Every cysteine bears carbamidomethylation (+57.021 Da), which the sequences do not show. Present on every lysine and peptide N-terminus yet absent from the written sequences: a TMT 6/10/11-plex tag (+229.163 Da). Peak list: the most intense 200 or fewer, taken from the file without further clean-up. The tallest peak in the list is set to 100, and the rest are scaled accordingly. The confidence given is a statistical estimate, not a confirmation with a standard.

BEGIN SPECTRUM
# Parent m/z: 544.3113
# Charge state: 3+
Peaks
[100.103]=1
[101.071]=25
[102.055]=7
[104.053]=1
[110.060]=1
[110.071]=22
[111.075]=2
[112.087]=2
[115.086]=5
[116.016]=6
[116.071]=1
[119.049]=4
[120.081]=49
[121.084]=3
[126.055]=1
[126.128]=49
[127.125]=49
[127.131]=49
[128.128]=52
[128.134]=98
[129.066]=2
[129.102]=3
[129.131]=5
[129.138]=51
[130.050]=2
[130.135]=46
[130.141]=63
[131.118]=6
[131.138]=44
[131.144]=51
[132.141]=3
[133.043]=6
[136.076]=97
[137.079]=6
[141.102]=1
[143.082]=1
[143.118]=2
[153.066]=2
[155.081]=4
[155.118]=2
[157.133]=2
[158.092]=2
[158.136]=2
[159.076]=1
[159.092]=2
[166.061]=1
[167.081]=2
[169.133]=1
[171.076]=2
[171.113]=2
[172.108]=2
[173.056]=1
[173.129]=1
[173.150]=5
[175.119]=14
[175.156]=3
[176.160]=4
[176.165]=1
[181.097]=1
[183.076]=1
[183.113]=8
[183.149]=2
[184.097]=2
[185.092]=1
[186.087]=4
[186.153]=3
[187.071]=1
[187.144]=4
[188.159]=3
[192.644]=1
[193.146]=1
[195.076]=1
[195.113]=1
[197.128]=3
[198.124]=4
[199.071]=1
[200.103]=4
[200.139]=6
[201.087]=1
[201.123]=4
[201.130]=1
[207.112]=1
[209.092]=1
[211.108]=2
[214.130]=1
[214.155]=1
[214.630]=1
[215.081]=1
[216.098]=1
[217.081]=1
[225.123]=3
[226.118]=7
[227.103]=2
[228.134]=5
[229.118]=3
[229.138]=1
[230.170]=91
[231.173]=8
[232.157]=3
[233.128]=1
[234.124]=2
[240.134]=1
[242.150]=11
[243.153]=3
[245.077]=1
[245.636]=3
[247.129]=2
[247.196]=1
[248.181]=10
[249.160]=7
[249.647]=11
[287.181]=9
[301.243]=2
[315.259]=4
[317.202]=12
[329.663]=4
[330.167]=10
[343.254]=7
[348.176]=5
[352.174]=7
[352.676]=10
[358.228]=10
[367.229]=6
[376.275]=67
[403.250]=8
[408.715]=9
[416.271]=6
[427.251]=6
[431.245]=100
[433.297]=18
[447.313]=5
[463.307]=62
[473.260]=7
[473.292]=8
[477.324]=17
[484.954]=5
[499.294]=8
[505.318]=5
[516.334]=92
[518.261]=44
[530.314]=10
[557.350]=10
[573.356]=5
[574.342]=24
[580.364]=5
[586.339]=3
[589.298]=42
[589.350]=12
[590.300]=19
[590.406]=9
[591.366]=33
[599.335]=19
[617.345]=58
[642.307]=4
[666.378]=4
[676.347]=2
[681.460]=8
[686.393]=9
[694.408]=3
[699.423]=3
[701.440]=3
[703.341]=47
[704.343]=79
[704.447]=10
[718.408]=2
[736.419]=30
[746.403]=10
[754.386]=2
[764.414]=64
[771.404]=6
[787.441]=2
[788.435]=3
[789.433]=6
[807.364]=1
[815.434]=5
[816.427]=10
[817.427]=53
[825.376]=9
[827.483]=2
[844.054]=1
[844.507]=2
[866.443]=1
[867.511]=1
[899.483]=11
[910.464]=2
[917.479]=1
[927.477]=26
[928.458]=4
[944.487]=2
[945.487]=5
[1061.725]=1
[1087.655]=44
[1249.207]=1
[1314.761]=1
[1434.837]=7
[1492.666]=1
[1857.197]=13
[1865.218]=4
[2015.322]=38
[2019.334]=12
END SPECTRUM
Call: SVGGSFYLQSK - confident
Monoisotopic mass: 1629.9132 Da
Matched intensity: 53%
Backbone bonds with an ion: 10 of 10
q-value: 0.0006
Measured neutral mass: 1629.912 Da
Assignments: 376.275 (y1), 463.307 (y2), 232.157 (y2^2), 591.366 (y3), 704.447 (y4), 867.511 (y5), 317.202 (b1), 416.271 (b2), 473.292 (b3), 530.314 (b4), 617.345 (b5), 764.414 (b6), 927.477 (b7), 573.356 (y3-H2O), 574.342 (y3-NH3), 287.181 (y3-H2O^2), 599.335 (b5-H2O), 746.403 (b6-H2O), 589.350 (a5), 736.419 (a6), 899.483 (a7), 101.071 (imm Q), 120.081 (imm F), 136.076 (imm Y), 230.170 (intact tag), 126.128 (reporter), 127.125 (reporter), 127.131 (reporter), 128.128 (reporter), 128.134 (reporter), 129.131 (reporter), 129.138 (reporter), 130.135 (reporter), 130.141 (reporter), 131.138 (reporter), 131.144 (reporter), 121.084 (imm F 13C), 132.141 (reporter 13C), 137.079 (imm Y 13C), 231.173 (intact tag 13C)

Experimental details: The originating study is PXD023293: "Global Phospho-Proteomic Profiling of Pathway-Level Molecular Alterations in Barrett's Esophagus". The origin of the sample is Homo sapiens. Experimental condition: material: esophageal biopsy; multiplexed: Barrett's esophagus, paired adjacent normal and non-Barrett's control biopsies. The digest was prepared with trypsin. Instrument: Q Exactive HF-X. Fragments with a clear isotope pattern were recalculated as singly charged ions.